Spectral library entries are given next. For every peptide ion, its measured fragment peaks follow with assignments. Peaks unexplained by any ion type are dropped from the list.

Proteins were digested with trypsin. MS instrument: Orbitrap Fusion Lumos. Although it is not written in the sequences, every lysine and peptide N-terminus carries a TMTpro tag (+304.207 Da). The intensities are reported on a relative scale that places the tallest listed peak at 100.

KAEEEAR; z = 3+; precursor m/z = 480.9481
158.09	17	y(1)-17
175.12	55	y(1)
229.13	9	y(2)-17
246.16	100	y(2)
369.26	9	b(1)^2
375.20	22	y(3)
404.78	7	b(2)^2
469.30	28	b(3)^2
504.24	28	y(4)
533.82	32	b(4)^2
598.34	80	b(5)^2
704.32	21	y(6)
Estimated probability: 99%

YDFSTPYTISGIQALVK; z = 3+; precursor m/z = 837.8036
200.10	4	int QA
215.14	2	int TI
233.13	8	int PY-28
242.15	3	int IQ
258.14	4	int ISG
261.12	10	int PY
299.17	3	int GIQ
305.21	6	cleaved tag
313.19	6	int IQA
344.16	46	int TPY-18
362.17	15	int TPY
370.21	3	int GIQA
386.20	3	int SGIQ
451.32	88	y(1)
468.28	8	b(1)
550.39	75	y(2)
583.30	17	b(2)
663.47	37	y(3)
730.37	13	b(3)
734.51	34	y(4)
799.39	7	b(4)-18
817.40	20	b(4)
845.54	8	y(5)-17
862.57	19	y(5)
890.46	7	a(5)
900.44	32	b(5)-18
918.45	100	b(5)
975.65	3	y(6)
1032.67	4	y(7)
1119.71	6	y(8)
1150.57	3	a(7)
1178.57	13	b(7)
1261.60	14	b(8)-18
1279.62	10	b(8)
1374.69	3	b(9)-18
1392.70	4	b(9)
1479.73	3	b(10)
1536.76	3	b(11)
1537.75	4	b(11) M+1
Estimated probability: 99%

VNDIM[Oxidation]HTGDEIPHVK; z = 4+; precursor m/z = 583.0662
110.07	41	Imm-H
235.12	24	int PH
305.21	13	cleaved tag
334.19	10	int PHV
344.23	19	y(3)^2
392.75	63	y(4)^2
404.28	16	b(1)
451.32	100	y(1)
518.33	11	b(2)
550.39	78	y(2)
567.07	13	prec-64^4
567.32	17	prec-64^4 M+1
633.35	81	b(3)
650.37	14	y(9)^2
687.45	20	y(3)
716.84	61	b(10)^2
718.89	16	y(10)^2
746.44	22	b(4)
773.38	29	b(11)^2
784.50	42	y(4)
829.47	16	b(5)-64
893.47	18	b(5)
Estimated probability: 99%

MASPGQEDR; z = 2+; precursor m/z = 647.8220
158.09	13	y(1)-17
175.12	98	y(1)
273.12	11	y(2)-17
283.14	18	int PGQ
290.15	67	y(2)
305.21	19	cleaved tag
402.16	6	y(3)-17
408.26	24	a(1)
412.18	17	int PGQE
419.19	6	y(3)
436.25	59	b(1)
479.30	6	a(2)
507.29	49	b(2)
527.21	33	int PGQED
547.25	7	y(4)
566.33	16	a(3)
576.31	17	b(3)-18
594.32	100	b(3)
604.27	9	y(5)
638.82	16	prec-18^2
684.29	47	y(6)-17
701.32	64	y(6)
748.40	24	b(5)
771.32	15	y(7)-17
788.35	34	y(7)
848.46	9	a(6)
859.39	60	y(8)
876.45	19	b(6)
1005.50	21	b(7)
Estimated probability: 99%

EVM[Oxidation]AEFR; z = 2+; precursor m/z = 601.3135
175.12	14	y(1)
305.16	3	y(2)-17
305.21	5	cleaved tag
322.19	21	y(2)
434.26	6	b(1)
505.33	14	a(2)
522.27	4	y(4)
533.33	5	b(2)
569.31	100	prec-64^2
616.36	5	b(3)-64
687.40	6	b(4)-64
704.37	7	y(6)-64
816.44	9	b(5)-64
880.44	3	b(5)
Estimated probability: 98%

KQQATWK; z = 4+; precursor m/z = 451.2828
305.21	31	cleaved tag
310.69	19	y(2)-17^2
369.26	100	b(1)^2
433.29	86	b(2)^2
497.32	68	b(3)^2
532.84	38	b(4)^2
574.36	8	b(5)-18^2
583.36	11	b(5)^2
637.40	44	y(2)
738.44	12	y(3)
Estimated probability: 98%